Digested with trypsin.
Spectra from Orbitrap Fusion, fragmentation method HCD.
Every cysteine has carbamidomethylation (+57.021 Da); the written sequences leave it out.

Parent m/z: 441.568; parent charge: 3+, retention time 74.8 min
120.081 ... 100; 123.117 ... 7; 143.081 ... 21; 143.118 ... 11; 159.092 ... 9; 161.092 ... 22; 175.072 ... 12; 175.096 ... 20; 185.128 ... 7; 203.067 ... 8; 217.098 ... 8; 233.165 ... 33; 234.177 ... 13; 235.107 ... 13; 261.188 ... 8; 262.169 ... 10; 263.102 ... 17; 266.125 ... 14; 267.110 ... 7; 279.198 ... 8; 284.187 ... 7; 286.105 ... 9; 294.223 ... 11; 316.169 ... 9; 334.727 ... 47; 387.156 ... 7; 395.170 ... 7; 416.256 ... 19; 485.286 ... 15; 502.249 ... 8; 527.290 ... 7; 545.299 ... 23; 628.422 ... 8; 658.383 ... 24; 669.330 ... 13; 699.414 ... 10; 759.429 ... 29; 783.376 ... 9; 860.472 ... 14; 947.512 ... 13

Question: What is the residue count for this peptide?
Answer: Peptide length = 11 residues.

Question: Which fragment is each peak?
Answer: y2 = 279.198 | y3 = 416.256 | y4 = 545.299 | y5 = 658.383 | y6 = 759.429 | y7 = 860.472 | y8 = 947.512 | y2-18 = 261.188 | y2-17 = 262.169 | y4-18 = 527.290 | a2 = 233.165 | internal DS-28 = 175.072 | internal DS = 203.067 | internal FD-28 = 235.107 | internal FD = 263.102 | internal HQ = 266.125 | internal EH = 267.110 | internal EHQ = 395.170 | F immonium = 120.081

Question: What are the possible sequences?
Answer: LFDSTTLEHQK(+4.03)
Estimated confidence: 99%